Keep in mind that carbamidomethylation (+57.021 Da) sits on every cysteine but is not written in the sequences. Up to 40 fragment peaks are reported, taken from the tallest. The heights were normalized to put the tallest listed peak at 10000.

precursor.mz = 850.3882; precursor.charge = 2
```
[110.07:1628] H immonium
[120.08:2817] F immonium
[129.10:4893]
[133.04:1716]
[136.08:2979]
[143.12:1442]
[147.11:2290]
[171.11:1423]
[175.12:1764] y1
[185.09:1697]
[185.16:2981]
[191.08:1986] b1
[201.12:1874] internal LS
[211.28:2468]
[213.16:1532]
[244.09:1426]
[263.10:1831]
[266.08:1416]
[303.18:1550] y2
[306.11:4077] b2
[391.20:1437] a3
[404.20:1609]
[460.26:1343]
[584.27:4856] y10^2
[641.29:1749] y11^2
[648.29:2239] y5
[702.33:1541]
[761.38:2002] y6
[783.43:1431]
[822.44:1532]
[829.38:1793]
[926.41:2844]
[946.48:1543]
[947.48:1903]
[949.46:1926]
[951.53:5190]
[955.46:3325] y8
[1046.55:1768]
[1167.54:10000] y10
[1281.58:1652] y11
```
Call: (carb)-FDLNPDGHLSEEQR (90%)
PTMs: carbamylation on the N-terminus
Monoisotopic mass: 1698.7598 Da
Error: +1.2 ppm
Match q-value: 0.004
Protein: Failed axon connections homolog (LOC116292858, A0A6P8HM51)
Position in protein: 137-150
Order not fixed by the main ion series: P5-D6, G7-H8, S10-E12

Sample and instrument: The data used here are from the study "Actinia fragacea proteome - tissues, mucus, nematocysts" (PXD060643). Sample: Actinia fragacea. Cleaved with trypsin. Data were collected with HCD fragmentation on Q Exactive HF.